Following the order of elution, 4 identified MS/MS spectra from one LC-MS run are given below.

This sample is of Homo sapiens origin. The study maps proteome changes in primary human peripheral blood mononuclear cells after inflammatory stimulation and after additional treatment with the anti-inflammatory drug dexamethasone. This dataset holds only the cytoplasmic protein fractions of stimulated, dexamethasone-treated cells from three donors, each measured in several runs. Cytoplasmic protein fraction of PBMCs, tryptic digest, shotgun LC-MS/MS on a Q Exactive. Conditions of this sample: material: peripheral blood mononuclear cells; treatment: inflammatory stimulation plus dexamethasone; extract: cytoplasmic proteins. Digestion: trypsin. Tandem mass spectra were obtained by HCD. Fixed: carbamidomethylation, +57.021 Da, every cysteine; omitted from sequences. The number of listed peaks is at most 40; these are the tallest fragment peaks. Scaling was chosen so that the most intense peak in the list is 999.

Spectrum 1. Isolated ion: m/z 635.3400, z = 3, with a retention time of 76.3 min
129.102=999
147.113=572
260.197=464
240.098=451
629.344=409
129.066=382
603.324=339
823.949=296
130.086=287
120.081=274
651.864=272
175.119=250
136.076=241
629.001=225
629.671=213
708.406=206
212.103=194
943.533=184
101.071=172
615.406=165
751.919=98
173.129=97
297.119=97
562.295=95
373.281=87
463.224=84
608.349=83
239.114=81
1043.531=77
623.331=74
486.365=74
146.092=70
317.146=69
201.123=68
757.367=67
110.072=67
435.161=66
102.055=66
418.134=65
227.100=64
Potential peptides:
1) QQGSSLSGSKDNVELILK at M+1 - 85%
Calculated monoisotopic mass: 1902.0058 Da | Matched intensity: 63% | Source protein: ARF GTPase-activating protein GIT2 (GIT2, Q14161) | Taxon: Homo sapiens
Fragment annotation: 101.071 is a1, 102.055 is immonium E, 129.102 is y1-H2O, 130.086 is y1-NH3, 147.113 is y1, 173.129 is int(SL-CO), 201.123 is int(SL), 239.114 is b2-H2O, 240.098 is b2-NH3, 260.197 is y2, 297.119 is b3-NH3, 373.281 is y3, 486.365 is y4, 608.349 is y11^2+, 615.406 is y5, 629.001 is parent-H2O^3+, 651.864 is y12^2+, 708.406 is y13^2+, 751.919 is y14^2+, 757.367 is b15-NH3^2+, 823.949 is y16^2+, 943.533 is y8

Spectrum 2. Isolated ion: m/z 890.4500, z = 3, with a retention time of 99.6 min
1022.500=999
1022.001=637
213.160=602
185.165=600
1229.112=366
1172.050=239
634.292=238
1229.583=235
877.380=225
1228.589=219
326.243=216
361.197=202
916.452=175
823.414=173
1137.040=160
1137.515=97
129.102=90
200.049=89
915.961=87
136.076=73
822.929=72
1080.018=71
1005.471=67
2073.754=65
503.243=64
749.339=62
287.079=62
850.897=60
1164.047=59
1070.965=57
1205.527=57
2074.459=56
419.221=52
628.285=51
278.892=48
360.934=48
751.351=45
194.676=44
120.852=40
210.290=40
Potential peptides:
1) IVLANDPDADRLAVAEKQDSGEWR at M+1 - 90%
Calculated monoisotopic mass: 2667.3253 Da | Matched intensity: 65% | Source protein: Phosphopentomutase (PGM2, Q96G03) | Taxon: Homo sapiens
Fragment annotation: 185.165 is a2, 213.160 is b2, 326.243 is b3, 361.197 is y2, 503.243 is y8^2+, 634.292 is y5, 822.929 is y14^2+, 877.380 is y7, 915.961 is y16^2+, 1005.471 is y8, 1022.001 is y18^2+, 1022.500 is y18^2+ M+1, 1172.050 is y21^2+, 1228.589 is y22^2+

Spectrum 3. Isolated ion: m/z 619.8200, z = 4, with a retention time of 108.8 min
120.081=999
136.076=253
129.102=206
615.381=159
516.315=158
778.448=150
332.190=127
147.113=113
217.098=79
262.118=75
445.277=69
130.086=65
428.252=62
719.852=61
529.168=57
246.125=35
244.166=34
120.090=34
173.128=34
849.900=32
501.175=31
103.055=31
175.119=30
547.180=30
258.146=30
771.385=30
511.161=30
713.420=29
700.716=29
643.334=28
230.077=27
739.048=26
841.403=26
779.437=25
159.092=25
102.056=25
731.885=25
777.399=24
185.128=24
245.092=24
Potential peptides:
1) FNDGSDEKKKLYCIYVAIGQK - 90%
Calculated monoisotopic mass: 2475.2468 Da | Matched intensity: 81% | Source protein: ATP synthase F(1) complex subunit alpha, mitochondrial (ATP5F1A, P25705) | Taxon: Homo sapiens
Fragment annotation: 102.056 is immonium E, 120.081 is immonium F, 129.102 is y1-H2O, 130.086 is y1-NH3, 136.076 is immonium Y, 147.113 is y1, 185.128 is int(AI), 230.077 is int(ND), 245.092 is b2-NH3, 258.146 is y2-NH3, 262.118 is b2, 332.190 is y3, 428.252 is y4-NH3, 445.277 is y4, 516.315 is y5, 615.381 is y6, 700.716 is y18^3+, 739.048 is y19^3+, 777.399 is b20^3+, 778.448 is y7, 841.403 is b14-NH3^2+, 849.900 is b14^2+

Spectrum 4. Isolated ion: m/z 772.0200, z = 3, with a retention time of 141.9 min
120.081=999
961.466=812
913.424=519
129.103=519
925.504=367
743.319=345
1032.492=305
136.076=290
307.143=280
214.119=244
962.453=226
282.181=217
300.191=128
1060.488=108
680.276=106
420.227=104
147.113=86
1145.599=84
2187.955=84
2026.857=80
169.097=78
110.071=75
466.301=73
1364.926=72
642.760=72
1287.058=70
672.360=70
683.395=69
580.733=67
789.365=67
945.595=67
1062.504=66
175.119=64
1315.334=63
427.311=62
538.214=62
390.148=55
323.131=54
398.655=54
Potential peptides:
1) VNSGNKYNDNFFGLYCICK at M+1 - 85%
Calculated monoisotopic mass: 2312.0354 Da | Matched intensity: 49% | Source protein: Putative E3 ubiquitin-protein ligase UBR7 (UBR7, Q8N806) | Taxon: Homo sapiens
Fragment annotation: 120.081 is immonium F, 129.103 is y1-H2O, 136.076 is immonium Y, 147.113 is y1, 214.119 is b2, 307.143 is y2, 420.227 is y3, 743.319 is y5, 913.424 is y7, 1060.488 is y8